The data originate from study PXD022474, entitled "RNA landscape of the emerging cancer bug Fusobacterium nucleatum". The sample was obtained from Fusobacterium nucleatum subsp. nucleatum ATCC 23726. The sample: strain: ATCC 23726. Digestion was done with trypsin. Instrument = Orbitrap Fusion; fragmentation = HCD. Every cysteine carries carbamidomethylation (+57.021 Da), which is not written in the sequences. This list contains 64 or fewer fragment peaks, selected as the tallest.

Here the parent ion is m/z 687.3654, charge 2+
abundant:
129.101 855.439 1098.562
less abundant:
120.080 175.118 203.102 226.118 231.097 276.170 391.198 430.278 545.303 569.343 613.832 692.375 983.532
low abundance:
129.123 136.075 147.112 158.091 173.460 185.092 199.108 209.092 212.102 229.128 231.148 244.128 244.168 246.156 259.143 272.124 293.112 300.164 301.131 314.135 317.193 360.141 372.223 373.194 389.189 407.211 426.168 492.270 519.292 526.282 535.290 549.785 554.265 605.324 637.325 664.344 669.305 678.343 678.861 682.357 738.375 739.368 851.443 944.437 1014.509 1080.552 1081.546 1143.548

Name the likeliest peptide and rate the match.
FKDKYFDIAAR
Estimated probability: 0.99

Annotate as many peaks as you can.
y1+	175.118
y2+	246.156
y3+	317.193
y4+	430.278
y5+	545.303
y6+	692.375
y7+	855.439
y8+	983.532
y8++	492.270
y9+	1098.562
y9++	549.785
y10++	613.832
b2+	276.170
b3+	391.198
b4+	519.292
b5+	682.357
y1-NH3+	158.091
y2-NH3+	229.128
y3-NH3+	300.164
y9-H2O+	1080.552
y9-NH3+	1081.546
y10-NH3++	605.324
b2-NH3+	259.143
b3-H2O+	373.194
b5-H2O+	664.344
precursor-NH3++	678.861
internal-KD	244.128
internal-KDK	372.223
internal-YFD	426.168
internal-KDKY	535.290
internal-DKYF	554.265
Imm-F	120.080
Imm-Y	136.075

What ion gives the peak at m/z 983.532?
The peak at m/z 983.532 is assigned to y8+, which represents the last 8 residues (KYFDIAAR), charge 1+.

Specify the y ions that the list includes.
y1, y2, y3, y4, y5, y6, y7, y8, y9 and y10.

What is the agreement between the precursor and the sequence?
Calculated m/z: 687.3642; error: +1.7 ppm.

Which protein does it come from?
YARHG domain-containing protein (HMPREF0397_1238, D5RDF3), residues 304 to 314.